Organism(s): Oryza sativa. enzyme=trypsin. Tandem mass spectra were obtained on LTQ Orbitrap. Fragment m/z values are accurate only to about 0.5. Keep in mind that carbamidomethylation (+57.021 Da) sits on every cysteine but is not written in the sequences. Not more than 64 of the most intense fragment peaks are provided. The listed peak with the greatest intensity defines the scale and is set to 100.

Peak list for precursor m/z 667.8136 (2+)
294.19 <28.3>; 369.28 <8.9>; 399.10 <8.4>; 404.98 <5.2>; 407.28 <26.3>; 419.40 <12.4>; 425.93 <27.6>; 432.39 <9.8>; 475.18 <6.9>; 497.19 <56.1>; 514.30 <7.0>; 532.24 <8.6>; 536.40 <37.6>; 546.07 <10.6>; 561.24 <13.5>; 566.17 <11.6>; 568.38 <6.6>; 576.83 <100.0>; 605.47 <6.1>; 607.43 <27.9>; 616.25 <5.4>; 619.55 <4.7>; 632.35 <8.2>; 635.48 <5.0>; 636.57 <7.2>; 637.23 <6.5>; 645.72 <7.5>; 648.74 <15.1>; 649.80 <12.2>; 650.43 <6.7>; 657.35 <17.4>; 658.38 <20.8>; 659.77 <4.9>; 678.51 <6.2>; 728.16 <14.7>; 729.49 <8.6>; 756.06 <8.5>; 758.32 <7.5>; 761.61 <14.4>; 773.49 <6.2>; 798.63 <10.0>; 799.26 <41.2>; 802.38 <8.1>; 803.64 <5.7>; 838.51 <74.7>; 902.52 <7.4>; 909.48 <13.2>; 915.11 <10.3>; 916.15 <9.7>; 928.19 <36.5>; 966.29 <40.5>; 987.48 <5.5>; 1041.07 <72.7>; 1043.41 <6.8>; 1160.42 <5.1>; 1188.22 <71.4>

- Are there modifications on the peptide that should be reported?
  Yes, cyclisation to pyroglutamate on the N-terminus.

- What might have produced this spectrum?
  [Gln->pyro-Glu]-QAWGACAAEIFK (confidence 99%)

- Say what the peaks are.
  y2 at 294.19; y3 at 407.28; y4 at 536.40; y5 at 607.43; y6 at 678.51; y7 at 838.51; y8 at 909.48; y9 at 966.29; y10²⁺ at 576.83; b3 at 369.28; b4 at 425.93; b5 at 497.19; b6 at 657.35; b7 at 728.16; b8 at 799.26; b9 at 928.19; a11 at 1160.42

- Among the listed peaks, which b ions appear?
  b3, b4, b5, b6, b7, b8 and b9.